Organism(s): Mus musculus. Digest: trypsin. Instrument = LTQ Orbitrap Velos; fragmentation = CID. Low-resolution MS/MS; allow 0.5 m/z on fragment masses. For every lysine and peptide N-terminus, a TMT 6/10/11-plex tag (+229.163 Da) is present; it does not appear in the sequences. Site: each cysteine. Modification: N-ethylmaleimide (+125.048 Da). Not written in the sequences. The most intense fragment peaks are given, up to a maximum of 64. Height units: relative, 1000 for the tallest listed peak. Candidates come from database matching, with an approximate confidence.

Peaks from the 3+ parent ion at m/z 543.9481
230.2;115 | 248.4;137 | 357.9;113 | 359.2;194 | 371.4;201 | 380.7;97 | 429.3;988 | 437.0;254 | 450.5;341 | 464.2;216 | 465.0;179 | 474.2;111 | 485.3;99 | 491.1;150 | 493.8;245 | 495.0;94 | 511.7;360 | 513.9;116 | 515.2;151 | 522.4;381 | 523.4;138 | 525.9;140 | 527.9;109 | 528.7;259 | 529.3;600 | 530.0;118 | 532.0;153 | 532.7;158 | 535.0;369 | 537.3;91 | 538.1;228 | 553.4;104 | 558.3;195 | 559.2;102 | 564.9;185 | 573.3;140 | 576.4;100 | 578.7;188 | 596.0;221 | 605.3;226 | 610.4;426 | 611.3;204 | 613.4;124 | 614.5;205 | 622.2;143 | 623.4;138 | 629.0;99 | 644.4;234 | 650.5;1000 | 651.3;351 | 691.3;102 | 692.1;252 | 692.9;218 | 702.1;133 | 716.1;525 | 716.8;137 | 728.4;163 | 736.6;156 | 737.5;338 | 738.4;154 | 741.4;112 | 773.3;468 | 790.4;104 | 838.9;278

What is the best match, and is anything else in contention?
LRGGEDEAVCAR
Confidence: 99%

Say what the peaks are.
{"b6²⁺": 429.3, "b8²⁺": 529.3, "y6": 773.3, "b7²⁺": 493.8, "y5 or y11²⁺": 644.4, "b11²⁺": 728.4, "y4": 573.3, "b4": 613.4, "y3": 474.2}

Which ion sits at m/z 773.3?
m/z 773.3, ion y6, the last 6 residues (EAVCAR), charge 1+.

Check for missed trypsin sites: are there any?
1; cleavage was missed after R2.

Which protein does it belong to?
Microtubule-associated protein 1S (Map1s, Q8C052), residues 341 to 352.

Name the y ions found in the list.
y3, y4 and y6.